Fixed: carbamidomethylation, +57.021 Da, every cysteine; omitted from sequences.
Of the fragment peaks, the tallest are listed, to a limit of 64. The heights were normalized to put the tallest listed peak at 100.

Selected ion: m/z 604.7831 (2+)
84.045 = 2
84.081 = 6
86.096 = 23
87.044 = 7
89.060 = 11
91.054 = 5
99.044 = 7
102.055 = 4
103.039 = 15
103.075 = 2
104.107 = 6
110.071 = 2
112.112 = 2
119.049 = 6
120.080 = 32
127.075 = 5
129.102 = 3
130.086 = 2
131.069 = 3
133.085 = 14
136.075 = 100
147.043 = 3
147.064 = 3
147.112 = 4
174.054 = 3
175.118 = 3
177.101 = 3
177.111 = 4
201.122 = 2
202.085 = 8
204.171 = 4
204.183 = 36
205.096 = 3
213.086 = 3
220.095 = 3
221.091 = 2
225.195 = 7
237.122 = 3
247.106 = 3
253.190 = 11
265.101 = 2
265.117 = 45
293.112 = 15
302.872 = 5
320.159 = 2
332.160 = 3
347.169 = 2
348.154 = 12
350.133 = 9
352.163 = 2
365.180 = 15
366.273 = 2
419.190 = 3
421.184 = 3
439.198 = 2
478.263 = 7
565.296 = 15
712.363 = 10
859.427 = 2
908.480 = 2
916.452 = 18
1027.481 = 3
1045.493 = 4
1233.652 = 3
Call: YEGFFSLW[+31.9898]K 0.90
Precursor mass error: -2.8 ppm; Share of listed intensity explained: 63%; Cleavages seen: 8 of 8; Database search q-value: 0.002; Protein match: Mitochondrial 2-oxoglutarate/malate carrier protein (Slc25a11, Q9CR62); Location: 272-280; Protein's organism: Mus musculus; Measured neutral mass: 1207.552 Da; Order not shown by the fragments: none
Fragment assignments:
84.045 = 2 (imm. E-H2O)
84.081 = 6 (imm. K-NH3)
86.096 = 23 (imm. L/I)
87.044 = 7 (none)
89.060 = 11 (none)
91.054 = 5 (none)
99.044 = 7 (none)
102.055 = 4 (imm. E)
103.039 = 15 (none)
103.075 = 2 (none)
104.107 = 6 (none)
110.071 = 2 (none)
112.112 = 2 (none)
119.049 = 6 (none)
120.080 = 32 (imm. F)
127.075 = 5 (none)
129.102 = 3 (y1-H2O)
130.086 = 2 (y1-NH3)
131.069 = 3 (none)
133.085 = 14 (none)
136.075 = 100 (imm. Y)
147.043 = 3 (none)
147.064 = 3 (none)
147.112 = 4 (y1)
174.054 = 3 (none)
175.118 = 3 (none)
177.101 = 3 (internal-GF-CO)
177.111 = 4 (none)
201.122 = 2 (internal-SL)
202.085 = 8 (none)
204.171 = 4 (none)
204.183 = 36 (none)
205.096 = 3 (internal-GF)
213.086 = 3 (none)
220.095 = 3 (none)
221.091 = 2 (none)
225.195 = 7 (none)
237.122 = 3 (none)
247.106 = 3 (none)
253.190 = 11 (none)
265.101 = 2 (none)
265.117 = 45 (a2)
293.112 = 15 (b2)
302.872 = 5 (none)
320.159 = 2 (none)
332.160 = 3 (internal-LW[+31.9898])
347.169 = 2 (y2-H2O)
348.154 = 12 (y2-NH3)
350.133 = 9 (b3)
352.163 = 2 (internal-GFF)
365.180 = 15 (y2)
366.273 = 2 (none)
419.190 = 3 (internal-SLW[+31.9898])
421.184 = 3 (none)
439.198 = 2 (internal-GFFS)
478.263 = 7 (y3)
565.296 = 15 (y4)
712.363 = 10 (y5)
859.427 = 2 (y6)
908.480 = 2 (none)
916.452 = 18 (y7)
1027.481 = 3 (y8-H2O)
1045.493 = 4 (y8)
1233.652 = 3 (none)

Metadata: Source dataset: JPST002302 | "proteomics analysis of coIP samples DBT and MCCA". The sample was taken from Mus musculus. Sample details: genotype: wild type; treatment: anti-DBT antibody pull-down. Proteins were subjected to digestion with trypsin. Setup: Q Exactive, HCD.